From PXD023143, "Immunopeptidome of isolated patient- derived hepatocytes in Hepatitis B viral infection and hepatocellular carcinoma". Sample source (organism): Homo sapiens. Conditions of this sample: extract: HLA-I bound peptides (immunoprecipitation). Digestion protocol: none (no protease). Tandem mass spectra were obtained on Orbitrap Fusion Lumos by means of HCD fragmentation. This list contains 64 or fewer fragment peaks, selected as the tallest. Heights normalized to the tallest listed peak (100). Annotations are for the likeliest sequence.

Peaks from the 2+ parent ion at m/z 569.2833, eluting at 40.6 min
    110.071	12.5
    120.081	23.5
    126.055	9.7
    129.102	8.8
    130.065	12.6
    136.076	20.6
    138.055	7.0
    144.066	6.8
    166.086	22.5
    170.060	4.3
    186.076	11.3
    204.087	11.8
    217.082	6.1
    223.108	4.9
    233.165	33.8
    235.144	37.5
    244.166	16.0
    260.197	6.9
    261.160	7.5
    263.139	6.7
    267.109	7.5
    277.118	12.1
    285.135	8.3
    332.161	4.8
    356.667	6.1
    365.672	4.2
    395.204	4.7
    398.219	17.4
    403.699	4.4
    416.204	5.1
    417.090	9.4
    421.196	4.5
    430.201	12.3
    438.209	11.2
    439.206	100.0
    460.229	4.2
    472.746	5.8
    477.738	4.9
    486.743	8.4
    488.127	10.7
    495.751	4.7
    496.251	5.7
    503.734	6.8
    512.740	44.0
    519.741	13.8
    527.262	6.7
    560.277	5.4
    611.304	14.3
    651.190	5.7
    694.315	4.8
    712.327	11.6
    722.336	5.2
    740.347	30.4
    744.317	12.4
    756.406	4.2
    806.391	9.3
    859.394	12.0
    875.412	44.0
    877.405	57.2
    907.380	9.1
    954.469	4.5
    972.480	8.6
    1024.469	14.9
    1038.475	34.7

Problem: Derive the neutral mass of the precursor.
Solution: Computed: 1136.552 Da. Method: (m/z − 1.00728) × 2.

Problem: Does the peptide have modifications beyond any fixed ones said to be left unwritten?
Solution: No modifications to list.

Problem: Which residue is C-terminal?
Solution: F, that is, phenylalanine.

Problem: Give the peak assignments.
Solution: 110.071 = imm. H, 120.081 = imm. F, 166.086 = y1, 217.082 = int SE, 233.165 = a2, 261.160 = b2, 267.109 = int HE, 277.118 = y2-H2O, 285.135 = int FH, 395.204 = int HEK, 398.219 = b3, 430.201 = y7-H2O²⁺, 439.206 = y7²⁺, 477.738 = b8-H2O²⁺, 486.743 = b8²⁺, 496.251 = int HEKT, 503.734 = y8-H2O²⁺, 512.740 = y8²⁺, 527.262 = b4, 560.277 = p-H2O²⁺, 611.304 = y5, 722.336 = y6-H2O, 740.347 = y6, 756.406 = b6, 859.394 = y7-H2O, 877.405 = y7, 954.469 = b8-H2O, 972.480 = b8, 1024.469 = y8

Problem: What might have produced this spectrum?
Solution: IFHEKTSEF (prob. 99%)

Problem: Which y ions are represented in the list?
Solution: y1, y5, y6, y7 and y8.

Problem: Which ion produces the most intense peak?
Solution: That's y7²⁺ at m/z 439.206, in other words the last 7 residues (HEKTSEF), charge 2+.

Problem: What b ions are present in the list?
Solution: b2, b3, b4, b6 and b8.